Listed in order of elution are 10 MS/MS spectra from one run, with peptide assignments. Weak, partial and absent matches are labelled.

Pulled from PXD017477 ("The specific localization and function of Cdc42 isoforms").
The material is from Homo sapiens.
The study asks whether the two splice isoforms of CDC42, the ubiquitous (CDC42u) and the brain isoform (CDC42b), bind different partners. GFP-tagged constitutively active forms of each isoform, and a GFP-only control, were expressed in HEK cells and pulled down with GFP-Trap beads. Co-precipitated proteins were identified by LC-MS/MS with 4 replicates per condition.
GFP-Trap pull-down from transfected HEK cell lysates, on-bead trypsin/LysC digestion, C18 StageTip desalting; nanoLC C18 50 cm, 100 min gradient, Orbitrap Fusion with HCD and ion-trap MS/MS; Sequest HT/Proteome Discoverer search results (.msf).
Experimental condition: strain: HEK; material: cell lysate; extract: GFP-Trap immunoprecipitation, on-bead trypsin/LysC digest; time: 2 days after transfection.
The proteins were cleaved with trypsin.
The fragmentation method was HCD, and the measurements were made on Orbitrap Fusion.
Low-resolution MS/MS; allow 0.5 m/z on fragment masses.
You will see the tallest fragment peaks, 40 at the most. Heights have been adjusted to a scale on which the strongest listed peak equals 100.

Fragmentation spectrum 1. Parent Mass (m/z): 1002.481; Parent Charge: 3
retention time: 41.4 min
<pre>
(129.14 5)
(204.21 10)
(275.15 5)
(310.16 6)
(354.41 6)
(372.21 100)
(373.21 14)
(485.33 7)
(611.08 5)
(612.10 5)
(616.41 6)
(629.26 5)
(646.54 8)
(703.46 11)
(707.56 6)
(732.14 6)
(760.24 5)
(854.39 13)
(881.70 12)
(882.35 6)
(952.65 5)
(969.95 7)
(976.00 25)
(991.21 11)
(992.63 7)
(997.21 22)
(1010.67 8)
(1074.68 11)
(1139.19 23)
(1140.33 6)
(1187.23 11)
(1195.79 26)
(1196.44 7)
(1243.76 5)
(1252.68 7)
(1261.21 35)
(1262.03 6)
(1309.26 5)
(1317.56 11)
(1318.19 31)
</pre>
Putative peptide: GRGGPPGQFHDNANGGQN(+0.98)GTVQEIMIPAGK (70%) or GRGGPPGQFHDNAN(+0.98)GGQNGTVQEIMIPAGK (15%) or GRGGPPGQFHDNANGGQ(+0.98)NGTVQEIMIPAGK (5%)
The peaks do not settle the modification site.
Protein: Far upstream element-binding protein 2 (KHSRP, Q92945)
Protein positions: 215-244
Precursor neutral mass: 3004.421 Da
Peaks accounted for (top candidate): 129.14 is y1-H2O+ | 204.21 is y2+ | 275.15 is y3+ | 310.16 is b4-H2O+ | 354.41 is b8++ | 372.21 is y4+ | 373.21 is y4+ isotope | 485.33 is y5+ | 616.41 is y6+ | 646.54 is b13++ | 703.46 is b14++ | 760.24 is b16++ | 854.39 is b9+ | 881.70 is b18++ | 1010.67 is b21++ | 1074.68 is b22++ | 1139.19 is b23++ | 1187.23 is b24-NH3++ | 1195.79 is b24++ | 1243.76 is y12+ | 1261.21 is b25++ | 1317.56 is b26++

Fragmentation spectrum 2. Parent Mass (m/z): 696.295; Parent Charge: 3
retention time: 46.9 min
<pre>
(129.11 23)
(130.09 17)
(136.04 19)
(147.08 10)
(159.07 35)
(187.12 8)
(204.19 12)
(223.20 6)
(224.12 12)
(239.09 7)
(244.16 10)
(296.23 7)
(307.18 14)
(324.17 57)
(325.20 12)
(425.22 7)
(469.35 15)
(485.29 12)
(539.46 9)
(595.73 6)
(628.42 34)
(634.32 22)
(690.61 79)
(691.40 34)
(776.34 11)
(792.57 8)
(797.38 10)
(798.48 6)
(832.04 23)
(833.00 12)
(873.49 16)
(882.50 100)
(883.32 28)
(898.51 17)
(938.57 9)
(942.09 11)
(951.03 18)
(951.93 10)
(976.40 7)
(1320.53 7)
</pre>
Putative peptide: WHTGERPFM[+15.9949]CTWS[-18.0106]YCGK (20%) or WHTGERPFM[+15.9949]CT[-18.0106]WSYCGK (10%) or WHTGE[-18.0106]RPFM[+15.9949]CTWSYCGK (5%)
The peaks do not settle the modification site.
Precursor neutral mass: 2085.863 Da
Peaks accounted for (top candidate): 129.11 is y1-H2O+ | 136.04 is imm. Y | 147.08 is y1+ | 159.07 is imm. W | 187.12 is y2-NH3+ | 204.19 is y2+ | 296.23 is a2+ | 307.18 is y3+ | 324.17 is b2+ | 425.22 is b3+ | 628.42 is y16-H2O+++ or b15+++ | 634.32 is y16+++ | 690.61 is prec-H2O+++ | 832.04 is y14++ | 873.49 is y15-H2O++ | 882.50 is y15++ | 942.09 is y16-H2O++ or b15++ | 951.03 is y16++ | 1320.53 is y11+

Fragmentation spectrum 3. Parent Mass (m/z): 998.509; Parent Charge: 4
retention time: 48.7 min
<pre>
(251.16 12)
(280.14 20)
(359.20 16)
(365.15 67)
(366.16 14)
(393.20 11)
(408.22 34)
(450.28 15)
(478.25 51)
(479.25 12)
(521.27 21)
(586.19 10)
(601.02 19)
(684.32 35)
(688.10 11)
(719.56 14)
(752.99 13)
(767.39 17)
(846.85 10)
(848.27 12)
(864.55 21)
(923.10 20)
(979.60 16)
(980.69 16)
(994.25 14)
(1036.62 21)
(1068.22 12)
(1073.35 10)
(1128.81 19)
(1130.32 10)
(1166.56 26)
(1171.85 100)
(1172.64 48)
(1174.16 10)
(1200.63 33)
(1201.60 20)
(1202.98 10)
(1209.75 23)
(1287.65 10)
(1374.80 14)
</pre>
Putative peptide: INHLPAETRQEIQEGQINIAMASASSPASSGGSGKLPSR at M+1 (90%)
Protein: BRCA1-associated protein (BRAP, Q7Z569)
Protein positions: 546-584
Precursor neutral mass: 3990.007 Da (M+1 peak)
Peaks accounted for: 359.20 is y3+ | 365.15 is b3+ | 366.16 is b3+ isotope | 450.28 is a4+ | 478.25 is b4+ | 479.25 is b4+ isotope | 601.02 is y13++ | 688.10 is y15++ | 923.10 is b16++ | 979.60 is b17++ | 1036.62 is b18++ | 1073.35 is y23++ | 1128.81 is b20++ or y24-H2O++ | 1166.56 is y25++ | 1171.85 is y35+++ | 1200.63 is y13+ | 1201.60 is y13+ isotope | 1287.65 is y14+ | 1374.80 is y15+ or a12+

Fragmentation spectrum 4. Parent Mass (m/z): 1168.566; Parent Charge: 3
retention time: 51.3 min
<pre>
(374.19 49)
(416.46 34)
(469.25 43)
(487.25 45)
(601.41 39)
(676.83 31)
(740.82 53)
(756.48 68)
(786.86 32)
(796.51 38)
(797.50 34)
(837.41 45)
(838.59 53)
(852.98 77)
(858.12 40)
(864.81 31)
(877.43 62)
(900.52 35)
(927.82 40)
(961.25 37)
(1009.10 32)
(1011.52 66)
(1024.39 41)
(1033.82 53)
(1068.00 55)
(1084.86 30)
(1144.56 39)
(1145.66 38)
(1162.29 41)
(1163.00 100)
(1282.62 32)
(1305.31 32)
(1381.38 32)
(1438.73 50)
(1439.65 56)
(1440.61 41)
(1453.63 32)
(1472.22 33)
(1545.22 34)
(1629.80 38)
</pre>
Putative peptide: NGMAIIRPPGHHAQHSLMDGYCMFNHVAVAAR at M+2 (90%)
Protein: Protein deacetylase HDAC6 (HDAC6, Q9UBN7)
Protein positions: 205-236
Precursor neutral mass: 3502.676 Da (M+2 peak)
Peaks accounted for: 374.19 is b4+ | 469.25 is y5-H2O+ or b5-H2O+ | 487.25 is y5+ or b5+ | 676.83 is b13++ | 740.82 is b14++ | 756.48 is b7+ | 786.86 is y21+++ | 796.51 is b22+++ | 837.41 is y8+ | 852.98 is b16++ | 1011.52 is y18++ | 1144.56 is b11+ | 1438.73 is y13+ | 1439.65 is y13+ isotope

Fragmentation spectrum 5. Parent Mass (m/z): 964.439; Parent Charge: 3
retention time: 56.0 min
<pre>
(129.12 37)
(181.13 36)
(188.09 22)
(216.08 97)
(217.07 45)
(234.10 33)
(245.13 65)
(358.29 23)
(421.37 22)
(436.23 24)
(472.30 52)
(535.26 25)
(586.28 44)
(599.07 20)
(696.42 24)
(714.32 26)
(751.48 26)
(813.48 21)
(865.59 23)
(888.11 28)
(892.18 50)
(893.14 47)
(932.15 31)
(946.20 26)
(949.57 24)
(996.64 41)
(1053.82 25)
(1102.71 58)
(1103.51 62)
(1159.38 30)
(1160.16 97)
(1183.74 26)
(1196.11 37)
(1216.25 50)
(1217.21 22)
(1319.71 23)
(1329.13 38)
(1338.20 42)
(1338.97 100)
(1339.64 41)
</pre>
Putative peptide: SQPFINPDSQGHCPATSDSGITDVAMSK at M+1 (90%)
Protein: E3 ubiquitin-protein ligase SHPRH (SHPRH, Q149N8)
Protein positions: 589-616
Precursor neutral mass: 2890.295 Da (M+1 peak)
Peaks accounted for: 129.12 is y1-H2O+ | 188.09 is a2+ | 216.08 is b2+ | 234.10 is y2+ | 436.23 is y4+ | 535.26 is y5+ | 751.48 is y7+ | 996.64 is y20++ | 1053.82 is y21++ | 1102.71 is y22++ | 1159.38 is y23++ | 1216.25 is y24++ | 1329.13 is b26++ | 1338.20 is y26++

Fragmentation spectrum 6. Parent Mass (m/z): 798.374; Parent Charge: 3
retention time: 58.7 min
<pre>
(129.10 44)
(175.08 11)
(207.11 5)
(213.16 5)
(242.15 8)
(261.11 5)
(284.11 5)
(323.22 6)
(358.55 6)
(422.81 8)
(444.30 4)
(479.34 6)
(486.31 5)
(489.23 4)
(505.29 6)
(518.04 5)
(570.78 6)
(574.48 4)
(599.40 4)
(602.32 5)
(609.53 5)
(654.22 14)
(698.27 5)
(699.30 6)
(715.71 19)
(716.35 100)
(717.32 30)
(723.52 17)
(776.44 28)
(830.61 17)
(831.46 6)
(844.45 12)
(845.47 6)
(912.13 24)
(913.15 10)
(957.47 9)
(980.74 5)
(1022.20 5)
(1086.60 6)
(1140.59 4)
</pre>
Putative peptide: IC[+31.9898]ANHYITPMMELKPNAGSDR (35%)
Precursor neutral mass: 2392.100 Da
Peaks accounted for: 175.08 is y1+ | 422.81 is y8++ | 479.34 is y9++ | 505.29 is y5+ | 609.53 is y11++ | 698.27 is y7-H2O+ | 699.30 is y7-NH3+ | 715.71 is y19+++ | 716.35 is y7+ | 723.52 is y13++ | 830.61 is y15++ or b14-H2O++ | 844.45 is y8+ | 845.47 is y8+ isotope | 912.13 is y16++ | 957.47 is y9+ | 1086.60 is y10+ | 1140.59 is y20++

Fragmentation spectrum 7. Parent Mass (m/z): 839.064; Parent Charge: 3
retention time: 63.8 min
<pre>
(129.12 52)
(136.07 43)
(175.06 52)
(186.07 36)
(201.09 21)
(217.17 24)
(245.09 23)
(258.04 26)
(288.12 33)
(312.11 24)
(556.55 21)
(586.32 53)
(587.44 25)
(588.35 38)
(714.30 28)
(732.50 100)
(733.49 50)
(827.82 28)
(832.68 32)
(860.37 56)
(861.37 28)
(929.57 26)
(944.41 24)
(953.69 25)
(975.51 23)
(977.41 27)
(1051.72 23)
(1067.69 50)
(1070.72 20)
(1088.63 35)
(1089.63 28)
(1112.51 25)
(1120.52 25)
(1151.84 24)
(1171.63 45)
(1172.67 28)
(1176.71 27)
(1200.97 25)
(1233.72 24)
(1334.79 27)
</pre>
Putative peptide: NRDVEETLFQVAHDPDCGDVVR at M+1 (60%)
Precursor neutral mass: 2514.170 Da (M+1 peak)
Peaks accounted for: 136.07 is b2++ | 175.06 is y1+ | 245.09 is y4++ | 827.82 is b14++ | 832.68 is prec-H2O+++ | 860.37 is y8+ | 861.37 is y8+ isotope | 929.57 is a8+ | 975.51 is y9+ | 1112.51 is y10+ | 1200.97 is y21++

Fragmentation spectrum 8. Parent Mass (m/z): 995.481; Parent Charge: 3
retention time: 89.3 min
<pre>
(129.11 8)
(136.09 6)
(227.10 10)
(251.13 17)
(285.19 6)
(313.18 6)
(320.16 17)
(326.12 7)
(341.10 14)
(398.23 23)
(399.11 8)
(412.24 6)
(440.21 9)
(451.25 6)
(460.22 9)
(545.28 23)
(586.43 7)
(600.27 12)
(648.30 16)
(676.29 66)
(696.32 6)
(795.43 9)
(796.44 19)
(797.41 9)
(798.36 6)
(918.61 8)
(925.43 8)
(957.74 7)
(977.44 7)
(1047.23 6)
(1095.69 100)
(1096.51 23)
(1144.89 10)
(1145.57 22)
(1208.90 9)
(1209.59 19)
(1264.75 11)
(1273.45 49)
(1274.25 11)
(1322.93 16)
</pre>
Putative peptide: GGPEVQQVPAGERPLWFICS[-18.0106]GM[+15.9949]GTQWR (15%) or GGPEVQQVPAGERPLWFICSGM[+15.9949]GT[-18.0106]QWR (15%) or GGPEVQQVPAGE[-18.0106]RPLWFICSGM[+15.9949]GTQWR (5%)
The peaks do not settle the modification site.
Precursor neutral mass: 2983.421 Da
Peaks accounted for (top candidate): 313.18 is a4+ | 341.10 is b4+ | 412.24 is a5+ | 440.21 is b5+ | 696.32 is b7+ | 795.43 is b8+ | 918.61 is y15++ | 957.74 is y25+++ | 1047.23 is y18++ | 1095.69 is y19++ | 1144.89 is y20++ | 1208.90 is y21++ | 1273.45 is y22++ | 1322.93 is y23++

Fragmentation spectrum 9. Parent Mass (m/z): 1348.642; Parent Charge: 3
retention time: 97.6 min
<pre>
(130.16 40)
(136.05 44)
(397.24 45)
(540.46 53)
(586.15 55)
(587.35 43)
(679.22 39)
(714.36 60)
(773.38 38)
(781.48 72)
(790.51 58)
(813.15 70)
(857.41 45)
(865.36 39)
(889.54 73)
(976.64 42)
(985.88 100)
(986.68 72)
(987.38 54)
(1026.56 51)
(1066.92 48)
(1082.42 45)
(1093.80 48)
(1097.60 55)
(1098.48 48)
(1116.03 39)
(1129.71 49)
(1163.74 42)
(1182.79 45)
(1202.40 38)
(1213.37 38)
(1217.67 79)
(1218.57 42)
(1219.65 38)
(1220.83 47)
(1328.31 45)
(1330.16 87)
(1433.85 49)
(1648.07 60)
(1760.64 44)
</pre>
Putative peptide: VNPSQTHNNMYAWGQESGAPILTDDVSLQVFMDHLK at M+1 (85%)
Protein: Protein transport protein Sec23A (SEC23A, Q15436)
Protein positions: 722-757
Precursor neutral mass: 4042.904 Da (M+1 peak)
Peaks accounted for: 136.05 is imm. Y | 397.24 is y3+ | 679.22 is b12++ | 790.51 is y6+ | 889.54 is y7+ | 1093.80 is y20++ | 1217.67 is y10+ | 1218.57 is y10+ isotope | 1648.07 is y14+

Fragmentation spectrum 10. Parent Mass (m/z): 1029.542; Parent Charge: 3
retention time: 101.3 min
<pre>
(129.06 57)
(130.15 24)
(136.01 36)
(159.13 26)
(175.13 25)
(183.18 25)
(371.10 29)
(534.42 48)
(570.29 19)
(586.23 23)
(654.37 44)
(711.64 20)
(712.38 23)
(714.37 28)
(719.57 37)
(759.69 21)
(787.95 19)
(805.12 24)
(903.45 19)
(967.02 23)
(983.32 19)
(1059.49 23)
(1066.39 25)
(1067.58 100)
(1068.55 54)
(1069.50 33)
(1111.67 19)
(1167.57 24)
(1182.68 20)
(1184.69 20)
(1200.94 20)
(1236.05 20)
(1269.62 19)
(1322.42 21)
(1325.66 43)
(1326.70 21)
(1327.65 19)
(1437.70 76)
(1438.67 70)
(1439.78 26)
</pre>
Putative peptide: RPLDVDWTLATGPLLPSADPPCSLAPAPSK at M+1 (90%)
Protein: Uncharacterized protein C15orf39 (C15orf39, Q6ZRI6)
Protein positions: 153-182
Precursor neutral mass: 3085.604 Da (M+1 peak)
Peaks accounted for: 129.06 is a1+ or y1-H2O+ | 159.13 is imm. W | 534.42 is y11++ | 570.29 is y6+ | 719.57 is y15++ | 983.32 is b8+ | 1067.58 is y11+ | 1068.55 is y11+ isotope | 1167.57 is b10+ | 1182.68 is y12+ | 1325.66 is b12+ | 1326.70 is b12+ isotope | 1437.70 is y15+ | 1438.67 is y15+ isotope